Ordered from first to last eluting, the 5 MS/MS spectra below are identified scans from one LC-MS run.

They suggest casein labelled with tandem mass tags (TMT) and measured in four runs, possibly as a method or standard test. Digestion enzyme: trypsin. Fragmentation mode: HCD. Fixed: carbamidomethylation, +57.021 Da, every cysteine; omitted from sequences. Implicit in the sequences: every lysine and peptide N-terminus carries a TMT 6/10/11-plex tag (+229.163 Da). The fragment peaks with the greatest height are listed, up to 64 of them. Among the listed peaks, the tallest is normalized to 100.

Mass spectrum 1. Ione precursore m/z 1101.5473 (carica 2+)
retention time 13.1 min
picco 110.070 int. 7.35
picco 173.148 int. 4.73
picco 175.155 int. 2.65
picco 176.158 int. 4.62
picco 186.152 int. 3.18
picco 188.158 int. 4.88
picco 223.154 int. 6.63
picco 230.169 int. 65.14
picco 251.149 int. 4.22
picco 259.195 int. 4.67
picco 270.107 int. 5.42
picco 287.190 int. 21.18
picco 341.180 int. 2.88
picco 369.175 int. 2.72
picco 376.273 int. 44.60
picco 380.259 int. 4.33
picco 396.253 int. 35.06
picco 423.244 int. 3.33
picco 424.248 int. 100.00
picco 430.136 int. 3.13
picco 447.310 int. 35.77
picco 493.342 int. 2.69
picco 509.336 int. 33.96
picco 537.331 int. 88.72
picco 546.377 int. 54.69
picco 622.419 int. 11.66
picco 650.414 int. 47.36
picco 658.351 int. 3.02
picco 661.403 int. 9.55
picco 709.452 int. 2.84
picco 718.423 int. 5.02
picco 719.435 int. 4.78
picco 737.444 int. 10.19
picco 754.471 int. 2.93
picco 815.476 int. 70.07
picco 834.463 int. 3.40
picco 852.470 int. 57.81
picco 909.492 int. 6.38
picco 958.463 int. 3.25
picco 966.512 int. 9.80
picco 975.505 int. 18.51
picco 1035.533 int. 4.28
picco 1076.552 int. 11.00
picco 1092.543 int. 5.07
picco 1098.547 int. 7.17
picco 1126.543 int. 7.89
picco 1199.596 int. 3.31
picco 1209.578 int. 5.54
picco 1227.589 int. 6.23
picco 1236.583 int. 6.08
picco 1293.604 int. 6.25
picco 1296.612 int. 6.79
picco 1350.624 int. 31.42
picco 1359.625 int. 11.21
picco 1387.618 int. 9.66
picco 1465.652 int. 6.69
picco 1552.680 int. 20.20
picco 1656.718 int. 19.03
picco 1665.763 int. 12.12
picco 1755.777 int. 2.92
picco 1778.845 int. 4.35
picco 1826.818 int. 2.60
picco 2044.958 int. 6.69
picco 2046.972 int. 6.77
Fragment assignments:
m/z 110.070: immonium H
m/z 223.154: internal-HI-CO
m/z 230.169: intact tag
m/z 251.149: internal-HI
m/z 259.195: a(1)
m/z 270.107: internal-PGD
m/z 287.190: b(1)
m/z 369.175: internal-PGDV
m/z 376.273: y(1)
m/z 396.253: a(2)
m/z 424.248: b(2)
m/z 430.136: internal-CPGD
m/z 447.310: y(2)
m/z 509.336: a(3)
m/z 537.331: b(3)
m/z 546.377: y(3)
m/z 622.419: a(4)
m/z 650.414: b(4)
m/z 661.403: y(4)
m/z 709.452: a(5)
m/z 718.423: y(5)
m/z 719.435: b(5)-H2O
m/z 737.444: b(5)
m/z 815.476: y(6)
m/z 834.463: b(6)-H2O
m/z 852.470: b(6)
m/z 909.492: b(7)
m/z 958.463: y(16) 2+
m/z 966.512: b(8)
m/z 975.505: y(7)
m/z 1076.552: y(8)
m/z 1092.543: precursor-H2O 2+
m/z 1098.547: a(9)
m/z 1126.543: b(9)
m/z 1199.596: a(10)
m/z 1209.578: b(10)-H2O
m/z 1227.589: b(10)
m/z 1236.583: y(9)
m/z 1293.604: y(10)
m/z 1350.624: y(11)
m/z 1359.625: a(11)
m/z 1387.618: b(11)
m/z 1465.652: y(12)
m/z 1552.680: y(13)
m/z 1656.718: b(14)
m/z 1665.763: y(14)
m/z 1755.777: b(15)
m/z 1778.845: y(15)
m/z 1826.818: b(16)
Rank 1: GHIISDGGCTCPGDVAK (prob. 0.99)
PTMs: only the fixed ones | Elemental formula: C86[13C]8H154N24[15N]2O30S2 | Monoisotopic mass: 2201.0975 Da | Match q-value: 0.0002 | Order taken from the database: none

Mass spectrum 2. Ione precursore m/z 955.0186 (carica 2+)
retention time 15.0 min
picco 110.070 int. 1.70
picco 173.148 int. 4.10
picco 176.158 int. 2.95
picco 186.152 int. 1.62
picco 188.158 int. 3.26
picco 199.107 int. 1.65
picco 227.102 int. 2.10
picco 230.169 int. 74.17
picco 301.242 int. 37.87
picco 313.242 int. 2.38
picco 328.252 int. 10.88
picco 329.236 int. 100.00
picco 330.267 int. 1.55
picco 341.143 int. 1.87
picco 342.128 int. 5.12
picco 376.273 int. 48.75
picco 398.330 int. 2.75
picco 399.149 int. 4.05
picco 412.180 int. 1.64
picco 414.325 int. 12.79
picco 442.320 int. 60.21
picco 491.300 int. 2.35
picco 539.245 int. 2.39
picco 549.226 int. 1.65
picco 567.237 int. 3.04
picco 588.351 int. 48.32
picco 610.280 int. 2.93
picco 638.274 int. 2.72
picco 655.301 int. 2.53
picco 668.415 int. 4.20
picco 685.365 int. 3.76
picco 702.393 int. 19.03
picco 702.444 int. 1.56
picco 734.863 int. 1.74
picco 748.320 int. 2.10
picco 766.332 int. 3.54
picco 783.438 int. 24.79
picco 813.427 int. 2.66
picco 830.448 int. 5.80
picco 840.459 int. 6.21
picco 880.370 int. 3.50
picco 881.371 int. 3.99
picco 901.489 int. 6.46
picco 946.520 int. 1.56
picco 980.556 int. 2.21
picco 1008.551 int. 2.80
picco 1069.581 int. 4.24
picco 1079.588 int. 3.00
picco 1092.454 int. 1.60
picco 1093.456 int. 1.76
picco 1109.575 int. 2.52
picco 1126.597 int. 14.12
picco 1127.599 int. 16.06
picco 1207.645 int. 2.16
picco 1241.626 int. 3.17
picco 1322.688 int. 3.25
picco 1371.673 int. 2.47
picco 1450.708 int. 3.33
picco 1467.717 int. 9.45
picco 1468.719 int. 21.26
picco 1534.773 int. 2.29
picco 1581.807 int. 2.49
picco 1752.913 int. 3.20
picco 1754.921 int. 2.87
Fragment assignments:
m/z 199.107: internal-PE-CO
m/z 227.102: internal-PE
m/z 230.169: intact tag
m/z 301.242: a(1)
m/z 329.236: b(1)
m/z 341.143: internal-DGPA
m/z 342.128: internal-PED
m/z 376.273: y(1)
m/z 399.149: internal-PEDG
m/z 414.325: a(2)
m/z 442.320: b(2)
m/z 491.300: y(2)
m/z 567.237: internal-PEDGPA
m/z 588.351: y(3)
m/z 668.415: b(4)
m/z 685.365: y(4)-NH3
m/z 702.393: y(4)
m/z 783.438: b(5)
m/z 813.427: y(5)-NH3
m/z 830.448: y(5)
m/z 840.459: b(6)
m/z 901.489: y(6)
m/z 980.556: a(8)
m/z 1008.551: b(8)
m/z 1069.581: y(8)
m/z 1079.588: b(9)
m/z 1109.575: y(9)-NH3
m/z 1126.597: y(9)
m/z 1127.599: y(9) 13C
m/z 1207.645: b(10)
m/z 1241.626: y(10)
m/z 1467.717: y(12)
Rank 1: VIPEDGPAAQNPDK (prob. 0.99)
PTMs: only the fixed ones | Elemental formula: C78[13C]8H139N19[15N]2O27 | Monoisotopic mass: 1908.0358 Da | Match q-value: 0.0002 | Order taken from the database: P3-E4, P7-A8

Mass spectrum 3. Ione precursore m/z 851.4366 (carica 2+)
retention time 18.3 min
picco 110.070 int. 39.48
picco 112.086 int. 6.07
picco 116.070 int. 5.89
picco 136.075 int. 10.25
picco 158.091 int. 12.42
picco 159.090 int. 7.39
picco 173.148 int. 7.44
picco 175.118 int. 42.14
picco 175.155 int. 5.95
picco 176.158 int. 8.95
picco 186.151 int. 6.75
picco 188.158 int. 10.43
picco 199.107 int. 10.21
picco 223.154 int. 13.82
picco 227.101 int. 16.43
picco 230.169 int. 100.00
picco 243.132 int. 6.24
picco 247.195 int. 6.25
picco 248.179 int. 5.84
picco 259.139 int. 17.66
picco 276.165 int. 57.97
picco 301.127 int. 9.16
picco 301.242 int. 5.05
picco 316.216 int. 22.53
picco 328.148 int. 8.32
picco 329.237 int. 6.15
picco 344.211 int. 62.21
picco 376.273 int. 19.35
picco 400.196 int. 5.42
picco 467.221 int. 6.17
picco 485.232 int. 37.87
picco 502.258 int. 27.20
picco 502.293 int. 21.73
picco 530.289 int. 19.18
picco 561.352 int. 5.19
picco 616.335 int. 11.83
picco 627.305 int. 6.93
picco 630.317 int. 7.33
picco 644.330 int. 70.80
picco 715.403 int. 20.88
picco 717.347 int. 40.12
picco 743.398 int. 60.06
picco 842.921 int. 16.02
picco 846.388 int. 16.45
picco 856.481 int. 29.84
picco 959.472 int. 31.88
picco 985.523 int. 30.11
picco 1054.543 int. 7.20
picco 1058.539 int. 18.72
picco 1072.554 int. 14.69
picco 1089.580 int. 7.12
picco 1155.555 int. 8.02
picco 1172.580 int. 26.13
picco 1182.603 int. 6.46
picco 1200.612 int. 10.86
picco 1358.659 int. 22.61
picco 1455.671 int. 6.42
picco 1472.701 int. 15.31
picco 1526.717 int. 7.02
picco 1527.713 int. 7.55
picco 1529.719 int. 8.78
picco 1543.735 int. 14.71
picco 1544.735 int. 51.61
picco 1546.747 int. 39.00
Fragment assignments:
m/z 112.086: immonium R-NH3
m/z 158.091: y(1)-NH3
m/z 159.090: immonium W
m/z 175.118: y(1)
m/z 199.107: internal-PE-CO
m/z 227.101: internal-PE
m/z 230.169: intact tag
m/z 243.132: internal-LE
m/z 259.139: y(2)-NH3
m/z 276.165: y(2)
m/z 301.127: internal-WN
m/z 316.216: a(1)
m/z 328.148: internal-PET
m/z 344.211: b(1)
m/z 400.196: internal-WNV
m/z 485.232: y(4)-NH3
m/z 502.258: y(4)
m/z 502.293: a(2)
m/z 530.289: b(2)
m/z 616.335: a(3)
m/z 627.305: b(3)-NH3
m/z 630.317: y(5)
m/z 644.330: b(3)
m/z 715.403: a(4)
m/z 717.347: y(6)
m/z 743.398: b(4)
m/z 842.921: precursor-NH3 2+
m/z 846.388: y(7)
m/z 856.481: b(5)
m/z 959.472: y(8)
m/z 985.523: b(6)
m/z 1054.543: b(7)-H2O
m/z 1058.539: y(9)
m/z 1072.554: b(7)
m/z 1155.555: y(10)-NH3
m/z 1172.580: y(10)
m/z 1182.603: b(8)-H2O
m/z 1200.612: b(8)
m/z 1358.659: y(11)
Rank 1: NWNVLESQPETR (prob. 0.99)
PTMs: only the fixed ones | Elemental formula: C71[13C]4H117N20[15N]O24 | Monoisotopic mass: 1700.8685 Da | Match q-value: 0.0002 | Order taken from the database: P9-E10

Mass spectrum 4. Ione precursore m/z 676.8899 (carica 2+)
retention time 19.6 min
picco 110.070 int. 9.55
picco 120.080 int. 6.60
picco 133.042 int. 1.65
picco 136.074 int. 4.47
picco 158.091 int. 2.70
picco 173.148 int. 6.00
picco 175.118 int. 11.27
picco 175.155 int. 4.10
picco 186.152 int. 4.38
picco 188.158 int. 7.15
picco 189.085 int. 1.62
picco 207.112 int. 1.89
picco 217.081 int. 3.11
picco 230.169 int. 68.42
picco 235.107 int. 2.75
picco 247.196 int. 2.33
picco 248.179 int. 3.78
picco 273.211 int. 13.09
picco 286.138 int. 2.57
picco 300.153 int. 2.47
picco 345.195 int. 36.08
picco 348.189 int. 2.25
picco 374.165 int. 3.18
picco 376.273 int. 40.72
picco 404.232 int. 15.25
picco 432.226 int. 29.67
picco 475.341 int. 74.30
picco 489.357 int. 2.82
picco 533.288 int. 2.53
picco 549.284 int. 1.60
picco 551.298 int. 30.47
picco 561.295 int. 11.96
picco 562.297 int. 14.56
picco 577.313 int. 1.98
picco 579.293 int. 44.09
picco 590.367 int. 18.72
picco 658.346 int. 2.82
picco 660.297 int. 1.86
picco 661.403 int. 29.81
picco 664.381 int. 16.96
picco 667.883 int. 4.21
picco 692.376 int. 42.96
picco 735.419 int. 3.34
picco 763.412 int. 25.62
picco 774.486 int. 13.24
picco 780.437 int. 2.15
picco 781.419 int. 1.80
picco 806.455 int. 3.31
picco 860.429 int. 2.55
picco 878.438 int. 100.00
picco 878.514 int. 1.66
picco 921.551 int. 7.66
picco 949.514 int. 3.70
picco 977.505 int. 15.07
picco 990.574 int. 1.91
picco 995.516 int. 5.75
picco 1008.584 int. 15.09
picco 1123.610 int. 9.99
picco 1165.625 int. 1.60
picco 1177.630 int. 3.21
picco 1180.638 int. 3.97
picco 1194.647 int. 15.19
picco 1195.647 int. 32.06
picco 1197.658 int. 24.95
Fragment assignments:
m/z 120.080: immonium F
m/z 207.112: internal-SF-CO
m/z 230.169: intact tag
m/z 235.107: internal-SF
m/z 286.138: internal-ADV
m/z 300.153: internal-LAD
m/z 345.195: b(1)
m/z 348.189: internal-SFL
m/z 376.273: y(1)
m/z 404.232: a(2)
m/z 432.226: b(2)
m/z 475.341: y(2)
m/z 551.298: a(3)
m/z 579.293: b(3)
m/z 590.367: y(3)
m/z 661.403: y(4)
m/z 664.381: a(4)
m/z 667.883: precursor-H2O 2+
m/z 692.376: b(4)
m/z 735.419: a(5)
m/z 763.412: b(5)
m/z 774.486: y(5)
m/z 860.429: b(6)-H2O
m/z 878.438: b(6)
m/z 921.551: y(6)
m/z 949.514: a(7)
m/z 977.505: b(7)
m/z 990.574: y(7)-H2O
m/z 1008.584: y(7)
Rank 1: DSFLADVK (prob. 0.99)
PTMs: only the fixed ones | Elemental formula: C56[13C]8H103N11[15N]2O18 | Monoisotopic mass: 1351.7753 Da | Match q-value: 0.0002 | Order taken from the database: none

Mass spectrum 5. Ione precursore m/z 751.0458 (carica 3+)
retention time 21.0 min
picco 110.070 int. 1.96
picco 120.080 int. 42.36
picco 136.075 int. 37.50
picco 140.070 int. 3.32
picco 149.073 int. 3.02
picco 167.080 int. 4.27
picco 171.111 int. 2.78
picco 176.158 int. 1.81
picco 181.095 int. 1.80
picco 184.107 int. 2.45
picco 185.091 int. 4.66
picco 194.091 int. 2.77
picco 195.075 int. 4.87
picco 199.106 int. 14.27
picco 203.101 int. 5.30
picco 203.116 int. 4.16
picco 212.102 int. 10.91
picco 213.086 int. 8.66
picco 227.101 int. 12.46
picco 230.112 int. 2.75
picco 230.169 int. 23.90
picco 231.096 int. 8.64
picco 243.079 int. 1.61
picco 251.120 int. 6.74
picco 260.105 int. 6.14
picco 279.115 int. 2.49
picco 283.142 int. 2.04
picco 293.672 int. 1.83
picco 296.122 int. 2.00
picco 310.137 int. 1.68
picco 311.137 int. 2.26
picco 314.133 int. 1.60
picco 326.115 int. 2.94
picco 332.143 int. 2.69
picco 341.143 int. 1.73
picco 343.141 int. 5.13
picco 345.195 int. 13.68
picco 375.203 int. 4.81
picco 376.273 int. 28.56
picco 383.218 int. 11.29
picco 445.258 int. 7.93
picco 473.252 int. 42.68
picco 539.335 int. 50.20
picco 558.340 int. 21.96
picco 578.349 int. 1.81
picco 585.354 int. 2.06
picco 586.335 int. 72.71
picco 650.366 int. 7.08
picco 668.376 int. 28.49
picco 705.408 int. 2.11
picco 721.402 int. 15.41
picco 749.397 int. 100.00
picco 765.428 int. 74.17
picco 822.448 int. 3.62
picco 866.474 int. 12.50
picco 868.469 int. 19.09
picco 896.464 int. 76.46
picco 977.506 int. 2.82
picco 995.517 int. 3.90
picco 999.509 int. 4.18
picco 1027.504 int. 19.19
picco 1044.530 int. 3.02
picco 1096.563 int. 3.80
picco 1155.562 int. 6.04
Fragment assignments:
m/z 120.080: immonium F
m/z 136.075: immonium Y
m/z 171.111: internal-TP-CO
m/z 181.095: internal-TP-H2O
m/z 199.106: internal-TP
m/z 203.101: internal-TE-CO
m/z 212.102: internal-QT-H2O
m/z 213.086: internal-TE-H2O
m/z 227.101: internal-PE
m/z 230.112: internal-QT
m/z 230.169: intact tag
m/z 231.096: internal-TE
m/z 251.120: internal-FM-CO
m/z 260.105: internal-MQ
m/z 279.115: internal-FM
m/z 283.142: internal-YF-CO
m/z 311.137: internal-YF
m/z 314.133: internal-TET-H2O
m/z 332.143: internal-TET
m/z 345.195: b(1)
m/z 376.273: y(1)
m/z 383.218: y(4) 2+
m/z 445.258: a(2)
m/z 473.252: b(2)
m/z 539.335: y(2)
m/z 558.340: a(3)
m/z 586.335: b(3)
m/z 650.366: y(3)-H2O
m/z 668.376: y(3)
m/z 721.402: a(4)
m/z 749.397: b(4)
m/z 765.428: y(4)
m/z 866.474: y(5)
m/z 868.469: a(5)
m/z 896.464: b(5)
m/z 977.506: y(6)-H2O
m/z 995.517: y(6)
m/z 999.509: a(6)
m/z 1027.504: b(6)
m/z 1096.563: y(7)
m/z 1155.562: b(7)
Rank 1: DQIYFMQTETPEYK (prob. 0.99)
PTMs: only the fixed ones | Elemental formula: C97[13C]8H157N19[15N]2O31S | Monoisotopic mass: 2250.1284 Da | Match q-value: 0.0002 | Order taken from the database: none